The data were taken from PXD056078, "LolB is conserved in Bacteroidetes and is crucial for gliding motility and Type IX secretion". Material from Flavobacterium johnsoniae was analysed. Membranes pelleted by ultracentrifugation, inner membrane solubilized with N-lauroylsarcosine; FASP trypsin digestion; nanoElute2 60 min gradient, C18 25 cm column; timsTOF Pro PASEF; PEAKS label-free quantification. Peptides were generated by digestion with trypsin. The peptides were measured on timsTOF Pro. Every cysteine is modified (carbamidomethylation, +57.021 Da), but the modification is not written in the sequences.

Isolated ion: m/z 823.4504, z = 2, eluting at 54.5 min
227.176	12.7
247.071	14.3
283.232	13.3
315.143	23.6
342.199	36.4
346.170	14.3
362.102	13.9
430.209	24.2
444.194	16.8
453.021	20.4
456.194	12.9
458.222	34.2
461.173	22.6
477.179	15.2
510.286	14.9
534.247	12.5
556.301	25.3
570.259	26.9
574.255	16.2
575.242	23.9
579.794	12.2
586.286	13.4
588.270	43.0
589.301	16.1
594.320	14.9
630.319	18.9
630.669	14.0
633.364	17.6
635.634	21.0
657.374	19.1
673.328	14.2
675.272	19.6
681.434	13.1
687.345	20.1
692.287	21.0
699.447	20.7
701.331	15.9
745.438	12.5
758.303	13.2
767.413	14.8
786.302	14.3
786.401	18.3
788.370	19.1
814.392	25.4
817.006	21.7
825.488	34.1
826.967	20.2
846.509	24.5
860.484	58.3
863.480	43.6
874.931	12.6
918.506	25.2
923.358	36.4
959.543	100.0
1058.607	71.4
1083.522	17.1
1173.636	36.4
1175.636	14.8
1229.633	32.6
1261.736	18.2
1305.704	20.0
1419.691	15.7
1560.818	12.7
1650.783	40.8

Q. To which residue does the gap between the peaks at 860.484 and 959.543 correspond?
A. Subtraction gives 99.059, which matches the residue mass of valine (V) (99.068).

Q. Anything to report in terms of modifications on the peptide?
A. Modifications to report: none.

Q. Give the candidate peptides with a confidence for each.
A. LLDMDVVDISIIGDK (strong)

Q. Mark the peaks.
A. 227.176 [b2]; 342.199 [b3]; 362.102 [internal-DMD]; 461.173 [internal-DMDV]; 570.259 [b5-H2O]; 588.270 [b5]; 687.345 [b6]; 745.438 [y7]; 786.401 [b7]; 860.484 [y8]; 959.543 [y9]; 1058.607 [y10]; 1083.522 [b10-H2O]; 1173.636 [y11]; 1419.691 [y13]

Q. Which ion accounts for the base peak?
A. The m/z 959.543 peak is y9, meaning the last 9 residues (VDISIIGDK), charge 1+.

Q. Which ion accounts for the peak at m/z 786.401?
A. The ion observed at m/z 786.401 is b7. It represents the first 7 residues (LLDMDVV), charge 1+.